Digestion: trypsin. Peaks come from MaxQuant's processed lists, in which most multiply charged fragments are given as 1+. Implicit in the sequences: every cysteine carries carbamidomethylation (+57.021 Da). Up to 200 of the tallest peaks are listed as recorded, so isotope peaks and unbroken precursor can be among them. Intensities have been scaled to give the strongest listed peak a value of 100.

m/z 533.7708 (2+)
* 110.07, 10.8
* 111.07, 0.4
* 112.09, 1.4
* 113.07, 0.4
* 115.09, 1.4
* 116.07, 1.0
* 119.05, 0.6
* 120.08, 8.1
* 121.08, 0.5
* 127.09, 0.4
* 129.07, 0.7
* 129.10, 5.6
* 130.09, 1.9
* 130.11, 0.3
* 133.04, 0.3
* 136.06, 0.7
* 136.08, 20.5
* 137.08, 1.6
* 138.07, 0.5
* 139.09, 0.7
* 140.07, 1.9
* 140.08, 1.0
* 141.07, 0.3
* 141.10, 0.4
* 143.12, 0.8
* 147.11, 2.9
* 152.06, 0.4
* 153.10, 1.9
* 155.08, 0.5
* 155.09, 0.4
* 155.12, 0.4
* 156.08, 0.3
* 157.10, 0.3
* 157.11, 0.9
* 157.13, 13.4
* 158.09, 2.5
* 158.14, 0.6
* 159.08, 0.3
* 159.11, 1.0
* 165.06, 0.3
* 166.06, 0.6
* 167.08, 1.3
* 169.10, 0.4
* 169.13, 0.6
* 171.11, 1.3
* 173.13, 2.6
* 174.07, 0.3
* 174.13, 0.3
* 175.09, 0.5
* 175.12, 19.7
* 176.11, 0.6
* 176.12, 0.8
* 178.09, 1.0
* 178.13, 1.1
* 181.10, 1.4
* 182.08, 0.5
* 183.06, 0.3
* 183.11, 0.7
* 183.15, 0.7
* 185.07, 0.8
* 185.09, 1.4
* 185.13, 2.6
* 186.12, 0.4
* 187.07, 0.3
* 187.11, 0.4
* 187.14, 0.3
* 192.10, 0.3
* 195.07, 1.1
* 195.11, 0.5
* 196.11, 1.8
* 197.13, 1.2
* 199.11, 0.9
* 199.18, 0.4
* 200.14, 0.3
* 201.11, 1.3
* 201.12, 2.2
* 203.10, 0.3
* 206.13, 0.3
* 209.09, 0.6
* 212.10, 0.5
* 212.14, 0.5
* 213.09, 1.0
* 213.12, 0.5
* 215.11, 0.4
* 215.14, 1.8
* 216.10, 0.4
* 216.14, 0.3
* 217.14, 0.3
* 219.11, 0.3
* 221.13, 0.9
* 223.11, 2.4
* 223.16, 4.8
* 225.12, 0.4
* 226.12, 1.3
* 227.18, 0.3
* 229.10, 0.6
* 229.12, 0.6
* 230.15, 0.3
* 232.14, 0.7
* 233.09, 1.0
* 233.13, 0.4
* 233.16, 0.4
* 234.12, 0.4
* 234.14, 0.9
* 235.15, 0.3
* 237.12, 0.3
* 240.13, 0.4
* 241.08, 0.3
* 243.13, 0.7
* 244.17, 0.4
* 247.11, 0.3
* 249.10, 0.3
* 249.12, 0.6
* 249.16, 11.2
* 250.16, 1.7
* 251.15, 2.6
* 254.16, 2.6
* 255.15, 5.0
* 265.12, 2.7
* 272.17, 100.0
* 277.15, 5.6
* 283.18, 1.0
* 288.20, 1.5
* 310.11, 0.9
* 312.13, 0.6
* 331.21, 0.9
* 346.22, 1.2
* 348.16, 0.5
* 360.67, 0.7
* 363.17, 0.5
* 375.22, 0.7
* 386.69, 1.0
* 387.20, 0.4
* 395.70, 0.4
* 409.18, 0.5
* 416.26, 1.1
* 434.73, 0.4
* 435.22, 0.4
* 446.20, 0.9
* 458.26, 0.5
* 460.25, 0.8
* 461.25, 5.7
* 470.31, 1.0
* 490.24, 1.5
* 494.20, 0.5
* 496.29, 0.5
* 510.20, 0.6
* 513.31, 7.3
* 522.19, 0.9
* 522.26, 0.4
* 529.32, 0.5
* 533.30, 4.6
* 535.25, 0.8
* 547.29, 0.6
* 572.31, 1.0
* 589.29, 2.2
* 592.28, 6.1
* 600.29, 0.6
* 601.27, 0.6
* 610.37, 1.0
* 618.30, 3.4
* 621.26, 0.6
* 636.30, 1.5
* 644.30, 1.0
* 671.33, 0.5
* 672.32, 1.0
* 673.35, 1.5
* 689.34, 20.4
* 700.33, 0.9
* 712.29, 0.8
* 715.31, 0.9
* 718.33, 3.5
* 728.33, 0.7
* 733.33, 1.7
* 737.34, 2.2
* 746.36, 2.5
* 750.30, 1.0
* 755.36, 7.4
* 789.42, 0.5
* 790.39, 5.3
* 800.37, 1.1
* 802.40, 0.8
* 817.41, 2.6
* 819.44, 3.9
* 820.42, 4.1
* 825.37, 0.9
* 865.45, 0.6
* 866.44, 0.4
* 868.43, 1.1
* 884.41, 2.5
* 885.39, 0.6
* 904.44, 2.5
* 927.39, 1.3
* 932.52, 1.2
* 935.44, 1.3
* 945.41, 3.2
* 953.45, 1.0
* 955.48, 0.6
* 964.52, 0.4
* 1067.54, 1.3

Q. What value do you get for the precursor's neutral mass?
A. The calculation (m/z − 1.00728) × 2 returns 1065.527 Da.

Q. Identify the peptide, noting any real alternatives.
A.
* LYTPMGTQR 0.99

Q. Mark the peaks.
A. 112.09 is imm R-17; 136.08 is imm Y; 137.08 is imm Y+i; 157.11 is y_1-18; 158.09 is y_1-17; 175.12 is y_1; 176.12 is y_1+i; 249.16 is a_2; 250.16 is a_2+i; 277.15 is b_2; 386.69 is y_7-18^2; 387.20 is y_3-17; 395.70 is y_7^2; 461.25 is y_4; 592.28 is y_5; 671.33 is y_6-18; 672.32 is y_6-17; 689.34 is y_6; 746.36 is b_7-18; 790.39 is y_7; 935.44 is y_8-18; 953.45 is y_8

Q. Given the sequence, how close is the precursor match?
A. Calculation gives m/z 533.7711, hence an error of -0.6 ppm.

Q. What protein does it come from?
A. SFRICE_009596 (SFRICE_009596, A0A2H1VG43, Spodoptera frugiperda), residues 511 to 519 (shared; other genes: 1).

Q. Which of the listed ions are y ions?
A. y1, y4, y5, y6, y7 and y8.